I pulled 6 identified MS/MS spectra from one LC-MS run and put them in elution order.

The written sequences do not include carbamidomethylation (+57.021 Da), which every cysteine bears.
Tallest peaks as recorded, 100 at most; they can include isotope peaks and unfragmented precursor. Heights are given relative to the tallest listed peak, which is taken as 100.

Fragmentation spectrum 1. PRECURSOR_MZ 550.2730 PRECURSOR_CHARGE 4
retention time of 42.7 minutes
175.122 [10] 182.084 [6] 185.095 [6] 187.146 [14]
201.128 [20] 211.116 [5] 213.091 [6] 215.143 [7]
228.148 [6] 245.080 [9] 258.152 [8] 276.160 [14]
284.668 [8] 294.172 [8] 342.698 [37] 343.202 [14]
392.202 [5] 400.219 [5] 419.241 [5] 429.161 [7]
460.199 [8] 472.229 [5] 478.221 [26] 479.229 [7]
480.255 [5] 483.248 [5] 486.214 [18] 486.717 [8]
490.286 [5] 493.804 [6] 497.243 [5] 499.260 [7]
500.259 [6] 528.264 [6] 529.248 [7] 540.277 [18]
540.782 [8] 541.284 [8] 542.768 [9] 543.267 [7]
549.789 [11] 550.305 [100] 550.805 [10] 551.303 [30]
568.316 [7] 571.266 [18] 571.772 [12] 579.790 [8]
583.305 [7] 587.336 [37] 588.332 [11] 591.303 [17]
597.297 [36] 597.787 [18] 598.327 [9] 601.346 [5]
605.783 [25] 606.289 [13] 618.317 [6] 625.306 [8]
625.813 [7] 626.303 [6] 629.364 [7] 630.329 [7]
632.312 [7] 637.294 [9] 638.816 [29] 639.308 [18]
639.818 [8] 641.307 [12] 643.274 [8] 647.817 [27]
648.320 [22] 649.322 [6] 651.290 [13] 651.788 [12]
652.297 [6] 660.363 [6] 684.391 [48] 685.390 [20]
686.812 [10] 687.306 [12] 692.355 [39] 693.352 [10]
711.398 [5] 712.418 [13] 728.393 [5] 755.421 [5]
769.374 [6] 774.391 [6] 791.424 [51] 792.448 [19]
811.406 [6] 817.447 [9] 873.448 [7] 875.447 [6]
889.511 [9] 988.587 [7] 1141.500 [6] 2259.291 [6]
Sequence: ARPHSDFCLGCAAAPPAPFR (firm)
Mass error: +14.5 ppm | Bond coverage: 14 of 19 | Residues the ladder does not order: A1-R2, H4-F7, P18-F19
Identified fragments: y6 684.39, y6(2+) 342.70, y5 587.34, y6+i 685.39, b8(2+) 486.21, b10(2+) 571.27, y6(2+)+i 343.20, b11(2+) 651.29, b10(2+)+i 571.77, b11(2+)+i 651.79, b12(2+) 686.81, y1 175.12, b9(2+) 542.77, b8(2+)+i 486.72, y17(3+) 625.31, y5(2+) 294.17, b9(2+)+i 543.27, b7 811.41, b10 1141.50, b2 228.15, y3 419.24, y7 755.42, b2-NH3 211.12, y4 490.29

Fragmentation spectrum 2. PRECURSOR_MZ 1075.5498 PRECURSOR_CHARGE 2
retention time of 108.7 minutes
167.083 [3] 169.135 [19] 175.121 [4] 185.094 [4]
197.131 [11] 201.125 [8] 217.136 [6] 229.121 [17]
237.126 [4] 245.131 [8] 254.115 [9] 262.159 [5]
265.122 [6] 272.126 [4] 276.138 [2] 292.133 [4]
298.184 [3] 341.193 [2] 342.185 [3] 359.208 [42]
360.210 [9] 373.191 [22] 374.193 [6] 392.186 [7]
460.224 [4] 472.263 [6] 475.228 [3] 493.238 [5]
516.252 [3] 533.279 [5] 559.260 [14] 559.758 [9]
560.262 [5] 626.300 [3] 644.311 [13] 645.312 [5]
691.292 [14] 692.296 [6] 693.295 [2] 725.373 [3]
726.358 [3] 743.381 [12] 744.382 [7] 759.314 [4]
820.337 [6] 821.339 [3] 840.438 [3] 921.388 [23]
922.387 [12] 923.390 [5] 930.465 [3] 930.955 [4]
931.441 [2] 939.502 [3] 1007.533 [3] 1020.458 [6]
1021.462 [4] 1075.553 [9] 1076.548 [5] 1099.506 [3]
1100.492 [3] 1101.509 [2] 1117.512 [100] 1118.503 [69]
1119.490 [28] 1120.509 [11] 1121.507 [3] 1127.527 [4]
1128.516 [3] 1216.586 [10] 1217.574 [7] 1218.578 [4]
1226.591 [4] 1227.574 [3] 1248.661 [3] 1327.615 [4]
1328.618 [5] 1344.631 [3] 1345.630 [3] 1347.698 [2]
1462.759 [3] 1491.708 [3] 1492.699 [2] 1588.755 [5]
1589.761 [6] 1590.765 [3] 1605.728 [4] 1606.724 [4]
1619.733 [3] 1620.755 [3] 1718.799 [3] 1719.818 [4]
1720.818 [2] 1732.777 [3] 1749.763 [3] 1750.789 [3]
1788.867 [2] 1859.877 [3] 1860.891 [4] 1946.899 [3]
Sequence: YQAPDIDVQLSSELTDSLR (good)
Mass error: +14.5 ppm | Bond coverage: 5 of 18 | Residues the ladder does not order: Y1-Q2, A3-P4, D5-I6, D7-V8, Q9-L18
Identified fragments: precursor(2+) 1075.55, y4-H2O 472.26, b4 460.22, y1 175.12, b2 292.13, y11 1248.66, y13 1462.76
Likely also present: VEYTPYEEGLHSVDVTYDGSPVPSSPFQVPVTEGCDPSR, charge 4, m/z 1075.01; its peaks: b2 229.12, y3 359.21, b3 392.19, b4 493.24, y6 691.29, y7 820.34, y8 921.39, y9 1020.46, y10 1117.51, y12 1344.63, y13 1491.71, y14 1588.76, b14 1619.73, y17 1859.88

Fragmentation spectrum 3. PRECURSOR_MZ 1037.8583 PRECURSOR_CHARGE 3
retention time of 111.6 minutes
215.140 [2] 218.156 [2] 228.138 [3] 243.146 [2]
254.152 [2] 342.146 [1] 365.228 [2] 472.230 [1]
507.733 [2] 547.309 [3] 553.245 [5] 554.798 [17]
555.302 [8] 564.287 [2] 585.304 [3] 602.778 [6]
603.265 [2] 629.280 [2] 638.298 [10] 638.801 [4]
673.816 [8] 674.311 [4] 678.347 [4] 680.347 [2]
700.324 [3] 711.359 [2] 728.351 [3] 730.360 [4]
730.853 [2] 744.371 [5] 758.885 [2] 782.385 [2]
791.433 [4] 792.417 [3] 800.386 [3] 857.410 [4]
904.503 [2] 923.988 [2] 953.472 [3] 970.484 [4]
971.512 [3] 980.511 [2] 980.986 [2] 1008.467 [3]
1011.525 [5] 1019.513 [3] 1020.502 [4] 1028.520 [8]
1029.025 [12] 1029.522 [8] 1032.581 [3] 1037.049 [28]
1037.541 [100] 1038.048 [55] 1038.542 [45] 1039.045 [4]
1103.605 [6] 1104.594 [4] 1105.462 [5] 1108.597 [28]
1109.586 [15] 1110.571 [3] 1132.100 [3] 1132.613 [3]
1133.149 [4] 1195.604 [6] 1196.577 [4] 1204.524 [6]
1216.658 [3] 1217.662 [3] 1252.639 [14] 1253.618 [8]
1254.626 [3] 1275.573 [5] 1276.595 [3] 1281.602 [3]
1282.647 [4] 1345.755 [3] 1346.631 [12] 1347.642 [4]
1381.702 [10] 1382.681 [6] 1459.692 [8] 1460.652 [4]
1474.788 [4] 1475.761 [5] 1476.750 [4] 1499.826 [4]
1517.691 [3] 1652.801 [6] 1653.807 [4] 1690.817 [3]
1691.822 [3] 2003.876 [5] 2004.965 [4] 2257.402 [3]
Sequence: RDTPTESSCAVAAIGTLEGSPPGISTSFFR (good)
Mass error: +17.7 ppm | Bond coverage: 12 of 29 | Residues the ladder does not order: R1-E6, S7-A10, G15-L17, P22-I24, S25-R30
Identified fragments: y10 1108.60, y10(2+) 554.80, y12 1252.64, b13 1346.63, b12(2+) 638.30, y13 1381.70, b13(2+) 673.82, b14 1459.69, y10(2+)+i 555.30, y11 1195.60, b11 1204.52, b11(2+) 602.78, y16 1652.80, b10(2+) 553.25, y9 1011.53, b12 1275.57, b10 1105.46, y6 744.37, b13+i 1347.64, b12(2+)+i 638.80, b14(2+) 730.36, b17-NH3(2+) 857.41, y16+i 1653.81, y22-H2O(2+) 1110.57, b6 700.32, b16-H2O(2+) 800.39, b12-H2O(2+) 629.28

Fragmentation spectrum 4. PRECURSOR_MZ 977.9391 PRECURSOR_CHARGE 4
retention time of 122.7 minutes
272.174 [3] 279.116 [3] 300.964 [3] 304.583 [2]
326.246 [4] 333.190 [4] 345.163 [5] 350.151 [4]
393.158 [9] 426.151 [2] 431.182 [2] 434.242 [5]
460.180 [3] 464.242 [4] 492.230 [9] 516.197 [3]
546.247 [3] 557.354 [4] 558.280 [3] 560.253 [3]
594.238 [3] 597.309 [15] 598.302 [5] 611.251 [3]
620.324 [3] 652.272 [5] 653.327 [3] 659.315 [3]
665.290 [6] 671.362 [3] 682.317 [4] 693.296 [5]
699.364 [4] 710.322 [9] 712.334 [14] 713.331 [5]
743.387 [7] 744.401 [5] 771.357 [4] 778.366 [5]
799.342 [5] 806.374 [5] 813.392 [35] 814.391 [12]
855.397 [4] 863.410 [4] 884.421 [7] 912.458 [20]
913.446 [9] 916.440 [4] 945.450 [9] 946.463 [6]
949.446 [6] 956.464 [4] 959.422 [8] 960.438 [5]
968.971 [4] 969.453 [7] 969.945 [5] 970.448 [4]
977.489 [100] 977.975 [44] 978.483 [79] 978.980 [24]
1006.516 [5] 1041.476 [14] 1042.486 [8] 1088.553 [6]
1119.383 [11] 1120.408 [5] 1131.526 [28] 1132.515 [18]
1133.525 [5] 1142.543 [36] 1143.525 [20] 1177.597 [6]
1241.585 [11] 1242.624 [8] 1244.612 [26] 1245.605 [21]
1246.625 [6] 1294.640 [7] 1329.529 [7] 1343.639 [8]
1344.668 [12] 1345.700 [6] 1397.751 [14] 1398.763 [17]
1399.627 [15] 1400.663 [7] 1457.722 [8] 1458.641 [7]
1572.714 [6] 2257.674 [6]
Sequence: FMNVCFCCPIGQGYGLTESCGAGTVTEVTDYTTGR (good)
Mass error: +16.7 ppm | Bond coverage: 16 of 34 | Residues the ladder does not order: F1-M2, P9-I10, G11-T24, T33-R35
Identified fragments: y10 1142.54, y7 813.39, y8 912.46, y5 597.31, y6 712.33, y9 1041.48, y7+i 814.39, y11 1241.59, b8 1119.38, b4 492.23, b3 393.16, y9+i 1042.49, b10 1329.53, y4 434.24, y6+i 713.33, b6 799.34, b5 652.27, internal-MNV 345.16, y3 333.19, b2 279.12

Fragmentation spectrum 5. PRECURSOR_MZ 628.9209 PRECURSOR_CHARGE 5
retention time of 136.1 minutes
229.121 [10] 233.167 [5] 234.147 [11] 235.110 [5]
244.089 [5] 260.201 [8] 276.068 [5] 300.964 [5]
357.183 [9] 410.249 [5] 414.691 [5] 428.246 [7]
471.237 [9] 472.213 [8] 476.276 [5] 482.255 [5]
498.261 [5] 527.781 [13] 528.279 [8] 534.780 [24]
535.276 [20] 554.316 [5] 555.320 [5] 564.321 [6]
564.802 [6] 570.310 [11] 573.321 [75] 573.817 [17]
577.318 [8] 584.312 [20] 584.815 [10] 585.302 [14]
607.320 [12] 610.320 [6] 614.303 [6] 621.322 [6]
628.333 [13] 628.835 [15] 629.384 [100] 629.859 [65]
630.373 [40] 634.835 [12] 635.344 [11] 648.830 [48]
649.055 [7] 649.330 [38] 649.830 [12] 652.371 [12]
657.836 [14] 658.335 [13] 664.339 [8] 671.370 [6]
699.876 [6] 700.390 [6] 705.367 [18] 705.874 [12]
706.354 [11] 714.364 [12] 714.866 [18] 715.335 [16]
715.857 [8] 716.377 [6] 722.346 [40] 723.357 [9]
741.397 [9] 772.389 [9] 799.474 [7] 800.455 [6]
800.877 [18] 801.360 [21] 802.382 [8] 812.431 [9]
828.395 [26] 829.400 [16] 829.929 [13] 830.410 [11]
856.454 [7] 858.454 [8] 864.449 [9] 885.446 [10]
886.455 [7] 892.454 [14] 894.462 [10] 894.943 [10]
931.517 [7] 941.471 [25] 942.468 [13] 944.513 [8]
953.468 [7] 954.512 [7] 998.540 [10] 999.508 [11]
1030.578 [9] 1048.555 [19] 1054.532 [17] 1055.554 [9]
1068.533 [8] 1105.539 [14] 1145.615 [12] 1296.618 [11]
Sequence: EPLPHLHFDVELLGDCDVIINELCHR (good)
Mass error: +14.7 ppm | Bond coverage: 10 of 25 | Residues the ladder does not order: E1-E11, G14-C16, N21-E22, C24-R26
Identified fragments: b11-H2O(2+) 648.83, b11-H2O(2+)+i 649.33, y6 828.40, y7 941.47, b9-H2O(2+) 534.78, b9-H2O(2+)+i 535.28, b10-H2O(2+) 584.31, b12(2+)+i 714.87, b12-H2O(2+) 705.37, y13(2+) 800.88, y8 1054.53, y6+i 829.40, b11(2+) 657.84, y4 585.30, y8(2+) 527.78, y7+i 942.47, b11(2+)+i 658.34, b12-H2O(2+)+i 705.87, b11-H2O(2+)+2i 649.83, y10(2+) 634.84, b12(2+) 714.36, y6+2i 830.41, b11-H2O 1296.62, b10-H2O(2+)+i 584.82, y7(2+) 471.24, b9-H2O 1068.53, y8(2+)+i 528.28, y3 472.21, y9(2+) 577.32, y6(2+) 414.69
Likely also present: LGADVTAVEFLGHVGGVGIDMEISK, charge 4, m/z 629.34; its peaks: y2 234.15, b4 357.18, y4 476.28, y5 607.32, b7 628.33, y6 722.35, b9 856.45, y8 892.45

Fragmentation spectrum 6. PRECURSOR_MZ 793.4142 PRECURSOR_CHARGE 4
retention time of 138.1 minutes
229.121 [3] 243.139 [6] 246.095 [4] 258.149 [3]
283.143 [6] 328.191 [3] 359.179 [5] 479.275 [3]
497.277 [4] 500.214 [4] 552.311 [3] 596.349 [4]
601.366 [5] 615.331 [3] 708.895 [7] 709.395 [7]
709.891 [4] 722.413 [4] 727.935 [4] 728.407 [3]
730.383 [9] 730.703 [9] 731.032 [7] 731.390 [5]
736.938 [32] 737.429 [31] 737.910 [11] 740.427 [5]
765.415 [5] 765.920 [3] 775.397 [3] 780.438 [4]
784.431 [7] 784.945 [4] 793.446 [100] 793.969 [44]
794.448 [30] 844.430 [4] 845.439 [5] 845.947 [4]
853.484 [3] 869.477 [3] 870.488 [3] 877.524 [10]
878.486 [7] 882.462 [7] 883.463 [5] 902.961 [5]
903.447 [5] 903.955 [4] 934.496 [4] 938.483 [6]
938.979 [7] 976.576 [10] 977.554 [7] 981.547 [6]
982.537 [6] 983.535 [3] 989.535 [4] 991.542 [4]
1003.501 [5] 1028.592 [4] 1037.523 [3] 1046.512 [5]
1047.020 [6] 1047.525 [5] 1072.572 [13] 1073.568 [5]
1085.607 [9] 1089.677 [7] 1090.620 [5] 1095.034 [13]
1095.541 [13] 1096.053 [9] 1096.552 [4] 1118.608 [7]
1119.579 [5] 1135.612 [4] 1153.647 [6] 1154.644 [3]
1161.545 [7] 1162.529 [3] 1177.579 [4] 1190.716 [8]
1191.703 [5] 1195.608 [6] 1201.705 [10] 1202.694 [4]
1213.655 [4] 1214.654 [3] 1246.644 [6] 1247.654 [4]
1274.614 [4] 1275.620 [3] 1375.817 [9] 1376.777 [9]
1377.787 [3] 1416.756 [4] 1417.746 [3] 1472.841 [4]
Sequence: EILVDLGLEPSEADCIAVQHVCTIVSFR (good)
Mass error: +15.4 ppm | Bond coverage: 13 of 27 | Residues the ladder does not order: E1-I2, L3-G7, L8-E9, S11-E12, A17-V18, H20-V21, T23-R28
Identified fragments: y19(2+) 1095.03, y19(2+)+i 1095.54, y9 1118.61, y12(2+)+i 709.40, y16(2+)+i 938.98, y7 882.46, y12(2+) 708.90, b9 982.54, b2 243.14, y10 1246.64, y16(2+) 938.48, y18(2+)+i 1047.02, y13(2+) 765.42, y14(2+) 845.44, y18(2+) 1046.51, b7 740.43, y15(2+) 902.96, y18(2+)+2i 1047.53, y7+i 883.46, y12 1416.76, y6 722.41, y10+i 1247.65, y14(2+)+i 845.95, y12(2+)+2i 709.89, b5-H2O 552.31, b9+i 983.54, y13(2+)+i 765.92, y18-H2O(2+) 1037.52
Likely also present: IPGGATLVFEVELLK, charge 2, m/z 793.48; its peaks: b6 497.28, y8 976.58, y10 1190.72, b12 1213.66, y14 1472.84

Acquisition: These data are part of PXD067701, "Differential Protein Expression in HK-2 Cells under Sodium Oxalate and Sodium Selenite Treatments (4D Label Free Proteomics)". Taxon: Homo sapiens. Sample details: strain: HK-2; material: cells; treatment: sodium oxalate. Proteins were digested with trypsin. Instrument and fragmentation method: Q Exactive, HCD.